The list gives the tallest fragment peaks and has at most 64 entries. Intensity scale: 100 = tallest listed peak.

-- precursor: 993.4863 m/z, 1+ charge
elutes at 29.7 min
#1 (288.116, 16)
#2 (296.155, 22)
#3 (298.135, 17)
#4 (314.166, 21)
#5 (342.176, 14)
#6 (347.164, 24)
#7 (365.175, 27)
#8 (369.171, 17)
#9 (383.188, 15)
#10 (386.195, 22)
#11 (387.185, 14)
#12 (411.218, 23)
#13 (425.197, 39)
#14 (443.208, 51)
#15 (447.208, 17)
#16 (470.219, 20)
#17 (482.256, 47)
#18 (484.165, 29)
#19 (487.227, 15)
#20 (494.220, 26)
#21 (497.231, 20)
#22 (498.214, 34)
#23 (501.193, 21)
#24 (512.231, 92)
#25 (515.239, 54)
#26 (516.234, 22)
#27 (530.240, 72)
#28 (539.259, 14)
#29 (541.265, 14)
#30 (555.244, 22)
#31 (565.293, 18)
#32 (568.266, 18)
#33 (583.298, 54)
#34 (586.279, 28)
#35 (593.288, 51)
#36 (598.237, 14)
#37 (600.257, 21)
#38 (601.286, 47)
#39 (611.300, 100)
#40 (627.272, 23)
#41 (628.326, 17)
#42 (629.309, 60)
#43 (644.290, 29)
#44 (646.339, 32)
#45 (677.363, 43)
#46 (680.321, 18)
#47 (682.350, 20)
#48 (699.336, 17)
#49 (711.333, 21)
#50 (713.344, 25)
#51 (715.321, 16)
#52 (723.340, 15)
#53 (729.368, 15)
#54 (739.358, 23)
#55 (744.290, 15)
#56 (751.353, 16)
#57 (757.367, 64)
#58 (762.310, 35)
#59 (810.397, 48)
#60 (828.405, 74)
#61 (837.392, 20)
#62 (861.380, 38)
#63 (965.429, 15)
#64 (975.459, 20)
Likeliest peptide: EIAESVQAF
Chance of being right: 0.99
Chemical formula: C44H68N10O16 | Calculated mass: 992.4815 Da | Precursor error: -2.5 ppm | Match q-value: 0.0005 | Protein's organism: Homo sapiens | Precursor neutral mass: 992.479 Da | Order not fixed by the main ion series: E1-I2
Marked peaks:
- 288.116: int AES
- 314.166: b3
- 347.164: y3-H2O
- 365.175: y3
- 386.195: int SVQA
- 387.185: int AESV
- 425.197: b4-H2O
- 443.208: b4
- 512.231: b5-H2O
- 530.240: b5
- 611.300: b6-H2O
- 629.309: b6
- 680.321: y6
- 729.368: a7
- 739.358: b7-H2O
- 751.353: y7
- 757.367: b7
- 810.397: b8-H2O
- 828.405: b8
- 975.459: prec-H2O

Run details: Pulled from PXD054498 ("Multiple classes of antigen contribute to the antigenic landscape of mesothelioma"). The sample comes from Homo sapiens. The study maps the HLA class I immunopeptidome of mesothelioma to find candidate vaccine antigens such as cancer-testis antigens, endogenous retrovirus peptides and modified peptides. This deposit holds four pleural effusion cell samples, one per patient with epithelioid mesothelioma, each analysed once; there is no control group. Sample details: material: pleural effusion cells; clinical group: epithelioid malignant pleural mesothelioma; extract: HLA class I peptides (W6/32 immunoprecipitation). Digestion enzyme: none used. Spectrometer: Bruker Daltonics timsTOF series.